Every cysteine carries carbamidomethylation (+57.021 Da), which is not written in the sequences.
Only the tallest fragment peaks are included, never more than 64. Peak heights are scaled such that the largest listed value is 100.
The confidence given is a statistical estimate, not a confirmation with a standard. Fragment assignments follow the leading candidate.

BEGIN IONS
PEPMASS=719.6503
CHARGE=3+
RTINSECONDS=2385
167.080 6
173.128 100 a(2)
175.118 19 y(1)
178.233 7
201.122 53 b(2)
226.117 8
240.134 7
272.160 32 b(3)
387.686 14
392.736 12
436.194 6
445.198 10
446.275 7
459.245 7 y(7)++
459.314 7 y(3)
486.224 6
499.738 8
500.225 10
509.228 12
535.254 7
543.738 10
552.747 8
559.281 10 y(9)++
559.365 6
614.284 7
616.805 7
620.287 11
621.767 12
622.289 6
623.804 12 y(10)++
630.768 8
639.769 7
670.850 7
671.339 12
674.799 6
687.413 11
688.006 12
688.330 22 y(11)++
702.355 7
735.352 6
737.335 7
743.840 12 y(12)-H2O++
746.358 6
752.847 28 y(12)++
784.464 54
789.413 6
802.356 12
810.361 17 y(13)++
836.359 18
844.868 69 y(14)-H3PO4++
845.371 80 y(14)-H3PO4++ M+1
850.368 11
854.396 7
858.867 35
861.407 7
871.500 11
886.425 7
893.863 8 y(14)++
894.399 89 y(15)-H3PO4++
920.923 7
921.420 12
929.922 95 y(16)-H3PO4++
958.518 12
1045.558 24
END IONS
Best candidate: SLAVS[Phospho]DEEEAEEEAEKRR (confidence 0.99)
Mods: phosphorylation on S5
Precursor mass error: +0.9 ppm
Share of listed intensity explained: 57%
Cleavages seen: 11 of 17
Species: Mus musculus
Measured neutral mass: 2155.929 Da
Residues the ladder does not order: S1-L2, A10-E11, E12-E15, K16-R17

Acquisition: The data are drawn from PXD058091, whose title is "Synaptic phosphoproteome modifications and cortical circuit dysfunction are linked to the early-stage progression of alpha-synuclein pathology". The sample was obtained from Mus musculus. Conditions of this sample: strain: C57; material: sensorimotor cortex homogenate; treatment: alpha-synuclein preformed fibrils; time: 3 months post-injection; extract: phosphopeptide enrichment (PolyMAC). Cleaved with trypsin. Run on Orbitrap Fusion Lumos, fragmented with HCD.